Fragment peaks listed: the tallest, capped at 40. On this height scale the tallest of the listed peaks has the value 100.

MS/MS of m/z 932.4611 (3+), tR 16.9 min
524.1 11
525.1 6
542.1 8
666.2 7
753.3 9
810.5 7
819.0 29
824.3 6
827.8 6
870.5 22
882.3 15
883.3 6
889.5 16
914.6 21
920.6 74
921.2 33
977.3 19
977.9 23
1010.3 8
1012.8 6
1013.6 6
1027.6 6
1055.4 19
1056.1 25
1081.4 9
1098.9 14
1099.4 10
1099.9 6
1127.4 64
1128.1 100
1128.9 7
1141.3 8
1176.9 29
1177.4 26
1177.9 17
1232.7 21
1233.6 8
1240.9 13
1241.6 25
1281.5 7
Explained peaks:
y6	666.2
y7	753.3
y8	882.3
y9	1010.3
y10	1081.4
y12	1281.5
y15(2+)	819.0
y18(2+)	977.9
y20(2+)	1055.4
y21(2+)	1098.9
y22(2+)	1127.4
y23(2+)	1176.9
y24(2+)	1241.6
y24(3+)	827.8
y25(3+)	870.5
y26(3+)	889.5
b5	542.1
b5-H2O	524.1
b9-H2O	824.3
b12-H2O	1141.3
b20-H2O(2+)	1012.8
y8 isotope	883.3
Ranking:
#1 EGKQVGSGVTTDQVQAEAKESGPTTYK (prob. 0.99)
Chemical formula: C117H191N33O46; Mass error: -0.2 ppm; Share of listed intensity explained: 46%; Cleavages seen: 15 of 26; Measured neutral mass: 2794.361 Da; Order not shown by the fragments: G8-V9, T10-D12, Q13-Q15, A16-E17, G22-K27

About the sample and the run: Sample source (organism): Homo sapiens. Proteolytic enzyme: trypsin. Instrument = LTQ Orbitrap Velos. Fragments were measured at unit resolution, so match them within 0.5 m/z.